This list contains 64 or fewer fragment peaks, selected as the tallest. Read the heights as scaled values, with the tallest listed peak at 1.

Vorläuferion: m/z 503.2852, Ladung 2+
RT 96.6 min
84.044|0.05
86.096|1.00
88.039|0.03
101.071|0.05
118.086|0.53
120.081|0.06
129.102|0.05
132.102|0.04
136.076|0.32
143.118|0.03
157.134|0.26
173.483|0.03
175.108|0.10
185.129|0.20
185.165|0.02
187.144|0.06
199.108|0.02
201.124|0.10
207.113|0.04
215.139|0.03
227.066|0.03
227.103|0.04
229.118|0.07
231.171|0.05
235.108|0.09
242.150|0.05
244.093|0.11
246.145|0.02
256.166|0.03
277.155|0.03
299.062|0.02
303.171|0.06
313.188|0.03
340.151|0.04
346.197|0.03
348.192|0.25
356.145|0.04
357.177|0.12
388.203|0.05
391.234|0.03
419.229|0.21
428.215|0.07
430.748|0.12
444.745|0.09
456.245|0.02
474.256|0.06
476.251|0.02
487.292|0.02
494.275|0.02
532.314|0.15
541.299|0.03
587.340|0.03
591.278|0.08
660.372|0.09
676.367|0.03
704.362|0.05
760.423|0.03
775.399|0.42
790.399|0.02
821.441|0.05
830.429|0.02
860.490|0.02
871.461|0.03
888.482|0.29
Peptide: ALYALQDIV
How sure: 99%
Formula: C47H76N10O14
Monoisotopic mass: 1004.5542 Da
Precursor mass error: +1.6 ppm
Bonds covered: 7 of 8
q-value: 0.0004
From protein: Pericentriolar material 1 protein (PCM1, Q15154)
Neutral mass: 1004.556 Da
Stretches of unproven order: A1-L2
Peak annotations: 84.044 immonium Q-17, 86.096 immonium L/I, 88.039 immonium D, 101.071 immonium Q, 118.086 y1, 136.076 immonium Y, 157.134 a2, 185.129 b2, 201.124 int(DI-28), 207.113 int(YA-28), 229.118 int(DI), 231.171 y2, 235.108 int(YA), 242.150 int(LQ), 244.093 int(QD), 277.155 int(LY), 313.188 int(ALQ), 346.197 y3, 348.192 b3, 357.177 int(LQD), 391.234 a4, 419.229 b4, 428.215 int(ALQD), 456.245 y4-18, 474.256 y4, 476.251 int(YALQ), 494.275 parent-18^2, 532.314 b5, 587.340 y5, 660.372 b6, 775.399 b7, 821.441 y7, 860.490 a8, 871.461 b8-17, 888.482 b8

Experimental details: Origin (species): Homo sapiens. A protease was not used on the sample before the peptides were measured. Measured on Orbitrap Fusion (HCD).